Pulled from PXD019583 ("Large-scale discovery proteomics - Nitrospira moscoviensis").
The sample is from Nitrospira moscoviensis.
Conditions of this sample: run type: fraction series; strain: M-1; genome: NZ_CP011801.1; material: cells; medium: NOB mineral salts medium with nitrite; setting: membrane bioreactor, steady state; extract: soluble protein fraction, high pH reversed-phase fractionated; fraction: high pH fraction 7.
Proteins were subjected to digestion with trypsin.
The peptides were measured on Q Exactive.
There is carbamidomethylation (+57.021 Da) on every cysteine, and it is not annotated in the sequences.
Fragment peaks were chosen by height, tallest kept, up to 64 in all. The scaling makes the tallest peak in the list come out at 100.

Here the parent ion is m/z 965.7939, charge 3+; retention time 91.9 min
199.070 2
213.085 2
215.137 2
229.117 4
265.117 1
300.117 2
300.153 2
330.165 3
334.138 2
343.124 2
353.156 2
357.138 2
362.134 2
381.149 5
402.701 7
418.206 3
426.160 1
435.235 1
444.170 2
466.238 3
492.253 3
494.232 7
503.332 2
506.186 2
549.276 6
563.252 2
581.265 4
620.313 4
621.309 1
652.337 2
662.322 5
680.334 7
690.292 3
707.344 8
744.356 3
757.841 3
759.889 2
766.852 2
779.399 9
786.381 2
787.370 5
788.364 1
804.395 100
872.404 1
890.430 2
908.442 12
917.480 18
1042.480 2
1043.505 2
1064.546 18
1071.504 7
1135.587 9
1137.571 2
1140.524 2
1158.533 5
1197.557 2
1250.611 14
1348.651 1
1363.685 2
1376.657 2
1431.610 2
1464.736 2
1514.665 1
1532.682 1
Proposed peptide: GADHISVVEYSGSETLDAFIPSAGGPYR
Confidence: 0.99
PTMs: none | Formula: C128H191N33O44 | Precursor mass error: -4.3 ppm | Explained intensity: 88% | Backbone bonds with an ion: 20 of 27 | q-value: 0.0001 | From protein: Plastocyanin-like domain-containing protein (NITMOv2_3660, A0A0K2GHG0) | Position in protein: 1527-1554 | Precursor neutral mass: 2894.360 Da | Order taken from the database: G1-H4, G12-E14, P26-R28
Peak labels: 215.14 internal-TL; 229.12 internal-VE; 300.15 internal-LDA; 330.17 internal-TLD; 334.14 internal-DAF; 353.16 a4; 381.15 b4; 402.70 y8++; 418.21 y3-NH3; 435.24 y3; 466.24 a5; 492.25 y4; 494.23 b5; 549.28 y5; 563.25 b6-H2O; 581.27 b6; 620.31 y6; 652.34 a7; 662.32 b7-H2O; 680.33 b7; 707.34 y7; 757.84 b15-H2O++; 766.85 b15++; 779.40 b8; 786.38 y8-H2O; 787.37 y8-NH3; 804.40 y8; 890.43 b9-H2O; 908.44 b9; 917.48 y9; 1043.51 a10; 1064.55 y10; 1071.50 b10; 1135.59 y11; 1140.52 b11-H2O; 1158.53 b11; 1197.56 b12-H2O; 1250.61 y12; 1363.69 y13; 1464.74 y14; 1514.67 b15-H2O; 1532.68 b15